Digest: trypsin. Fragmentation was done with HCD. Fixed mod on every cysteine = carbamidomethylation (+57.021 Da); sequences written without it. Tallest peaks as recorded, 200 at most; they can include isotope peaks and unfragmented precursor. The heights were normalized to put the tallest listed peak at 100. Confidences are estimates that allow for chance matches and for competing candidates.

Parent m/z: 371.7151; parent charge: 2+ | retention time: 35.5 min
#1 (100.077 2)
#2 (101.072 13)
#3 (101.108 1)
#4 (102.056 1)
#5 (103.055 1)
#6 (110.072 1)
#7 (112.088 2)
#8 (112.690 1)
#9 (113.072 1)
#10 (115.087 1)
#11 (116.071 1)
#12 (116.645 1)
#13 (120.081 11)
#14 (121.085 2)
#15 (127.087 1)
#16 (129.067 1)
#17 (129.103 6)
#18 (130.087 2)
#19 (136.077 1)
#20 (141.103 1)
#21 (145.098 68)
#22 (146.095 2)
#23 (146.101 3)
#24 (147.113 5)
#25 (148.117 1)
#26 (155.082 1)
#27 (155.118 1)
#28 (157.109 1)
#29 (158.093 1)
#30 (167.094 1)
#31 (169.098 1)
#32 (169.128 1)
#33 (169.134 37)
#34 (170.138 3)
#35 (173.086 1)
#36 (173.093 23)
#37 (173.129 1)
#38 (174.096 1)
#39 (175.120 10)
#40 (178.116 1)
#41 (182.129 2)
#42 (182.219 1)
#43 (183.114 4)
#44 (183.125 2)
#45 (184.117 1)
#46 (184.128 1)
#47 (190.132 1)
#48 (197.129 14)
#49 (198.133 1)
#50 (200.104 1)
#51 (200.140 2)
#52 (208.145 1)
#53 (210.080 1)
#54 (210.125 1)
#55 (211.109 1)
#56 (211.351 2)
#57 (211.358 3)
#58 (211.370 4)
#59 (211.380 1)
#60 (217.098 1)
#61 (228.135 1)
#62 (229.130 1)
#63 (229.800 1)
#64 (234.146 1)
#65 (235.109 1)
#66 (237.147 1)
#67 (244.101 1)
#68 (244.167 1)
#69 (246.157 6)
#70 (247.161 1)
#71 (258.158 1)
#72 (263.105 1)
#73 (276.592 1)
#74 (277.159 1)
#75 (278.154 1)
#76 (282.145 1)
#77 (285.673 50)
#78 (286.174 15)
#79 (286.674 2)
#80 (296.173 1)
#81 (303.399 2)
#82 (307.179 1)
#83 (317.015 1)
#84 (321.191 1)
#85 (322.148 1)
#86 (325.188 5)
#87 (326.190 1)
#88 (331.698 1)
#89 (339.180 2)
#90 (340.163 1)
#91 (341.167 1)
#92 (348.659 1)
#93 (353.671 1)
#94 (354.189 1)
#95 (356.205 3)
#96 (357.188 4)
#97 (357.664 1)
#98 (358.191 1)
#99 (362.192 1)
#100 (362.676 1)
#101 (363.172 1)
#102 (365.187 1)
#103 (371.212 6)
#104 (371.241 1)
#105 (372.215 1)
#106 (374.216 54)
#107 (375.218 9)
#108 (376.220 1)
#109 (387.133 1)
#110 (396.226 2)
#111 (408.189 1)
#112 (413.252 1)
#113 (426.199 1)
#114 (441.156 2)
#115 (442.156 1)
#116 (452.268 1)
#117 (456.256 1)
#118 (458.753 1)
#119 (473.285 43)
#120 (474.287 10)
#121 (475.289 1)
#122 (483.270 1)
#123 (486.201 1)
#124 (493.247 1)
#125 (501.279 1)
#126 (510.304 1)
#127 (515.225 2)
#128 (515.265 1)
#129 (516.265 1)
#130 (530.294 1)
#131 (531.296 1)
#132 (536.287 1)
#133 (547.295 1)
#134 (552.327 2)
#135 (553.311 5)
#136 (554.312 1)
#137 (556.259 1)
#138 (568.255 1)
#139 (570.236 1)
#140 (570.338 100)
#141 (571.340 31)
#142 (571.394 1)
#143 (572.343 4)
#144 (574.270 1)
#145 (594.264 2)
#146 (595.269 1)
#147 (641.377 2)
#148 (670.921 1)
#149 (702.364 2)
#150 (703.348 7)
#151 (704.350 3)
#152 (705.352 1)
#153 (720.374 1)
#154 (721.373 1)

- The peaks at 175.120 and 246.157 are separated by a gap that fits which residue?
  Observed difference: 71.037. Matching residue: alanine (A). Residue mass: 71.037.

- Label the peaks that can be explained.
  175.120 y1+
246.157 y2+
374.216 y3+
473.285 y4+
237.147 y4++
570.338 y5+
285.673 y5++
641.377 y6+
321.191 y6++
173.093 b2+
157.109 y1-H2O+
158.093 y1-NH3+
229.130 y2-NH3+
356.205 y3-H2O+
357.188 y3-NH3+
456.256 y4-NH3+
553.311 y5-NH3+
277.159 y5-NH3++
155.082 b2-H2O+
145.098 a2+
141.103 int(AP-CO)
169.098 int(AP)
169.134 int(PV-CO)
197.129 int(PV)
200.104 int(QA)
200.140 int(VQ-CO)
228.135 int(VQ)
325.188 int(PVQ)
396.226 int(APVQ)
101.072 Q immonium
112.088 R-NH3 immonium
146.101 a2+ isotope
170.138 int(PV-CO) isotope
174.096 b2+ isotope
198.133 int(PV) isotope
247.161 y2+ isotope
286.174 y5++ isotope
286.674 y5++ 2nd isotope
326.190 int(PVQ) isotope
358.191 y3-NH3+ isotope
375.218 y3+ isotope
376.220 y3+ 2nd isotope
474.287 y4+ isotope
475.289 y4+ 2nd isotope
554.312 y5-NH3+ isotope
571.340 y5+ isotope
572.343 y5+ 2nd isotope

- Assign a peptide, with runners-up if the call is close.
  TAPVQAR
Posterior probability: 0.99

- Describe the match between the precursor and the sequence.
  m/z (calc) = 371.7139; error = +3.1 ppm.

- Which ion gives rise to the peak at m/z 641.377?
  The peak at m/z 641.377 is the ion y6+, which here means the last 6 residues (APVQAR), charge 1+.

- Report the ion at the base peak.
  What appears at m/z 570.338 is y5+, namely the last 5 residues (PVQAR), charge 1+.